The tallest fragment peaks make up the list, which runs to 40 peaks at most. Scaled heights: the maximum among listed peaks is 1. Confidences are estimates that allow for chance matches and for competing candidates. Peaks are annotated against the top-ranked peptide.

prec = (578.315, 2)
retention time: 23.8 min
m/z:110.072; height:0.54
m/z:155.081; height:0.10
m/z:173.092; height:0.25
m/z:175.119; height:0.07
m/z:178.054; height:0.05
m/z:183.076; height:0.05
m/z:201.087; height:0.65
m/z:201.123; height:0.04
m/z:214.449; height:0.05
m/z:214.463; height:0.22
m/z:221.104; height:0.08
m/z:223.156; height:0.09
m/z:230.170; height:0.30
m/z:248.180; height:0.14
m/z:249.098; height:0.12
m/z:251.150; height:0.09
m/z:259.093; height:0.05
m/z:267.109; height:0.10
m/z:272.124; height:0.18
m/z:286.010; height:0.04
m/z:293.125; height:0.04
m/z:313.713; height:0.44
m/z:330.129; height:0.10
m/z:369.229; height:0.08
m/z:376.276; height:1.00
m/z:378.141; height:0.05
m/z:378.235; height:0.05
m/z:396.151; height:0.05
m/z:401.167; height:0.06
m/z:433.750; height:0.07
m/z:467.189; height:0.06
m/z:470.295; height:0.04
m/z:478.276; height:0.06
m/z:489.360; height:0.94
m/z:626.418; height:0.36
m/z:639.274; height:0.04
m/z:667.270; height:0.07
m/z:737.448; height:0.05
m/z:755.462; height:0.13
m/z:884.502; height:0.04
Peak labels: 376.276 [y_1 +K(tmt)], 489.360 [y_2 +L], 626.418 [y_3 +H], 755.462 [y_4 +E], 378.235 [y_4(2+)], 884.502 [y_5 +E], 478.276 [y_6(2+) +A], 201.087 [b_2 +AE], 272.124 [b_3 +A], 401.167 [b_4 +E], 667.270 [b_6 +EH], 737.448 [y_4-18], 369.229 [y_4-18(2+)], 433.750 [y_5-18(2+)], 183.076 [b_2-18], 173.092 [a_2], 639.274 [a_6], 223.156 [internal HL-28], 249.098 [internal EH-18], 251.150 [internal HL], 259.093 [internal EE], 267.109 [internal EH], 330.129 [internal EAE], 378.141 [internal EEH-18], 396.151 [internal EEH], 467.189 [internal AEEH], 110.072 [imm. H], 230.170 [whole tag]
Potential peptides:
  AEAEEHLK(tmt) - 0.99
Modifications: a TMT 6/10/11-plex tag on K8
Molecular formula: C47[13C]4H83N12[15N]O17
Calculated monoisotopic mass: 1154.6134 Da
Backbone bonds with an ion: 6 of 7
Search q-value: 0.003
From protein: Tyrosine-protein kinase ZAP-70 (ZAP70, P43403)

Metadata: Organism of origin: Homo sapiens. Conditions of this sample: treatment: in vitro phosphorylation by ZAP70. The digest was prepared with trypsin.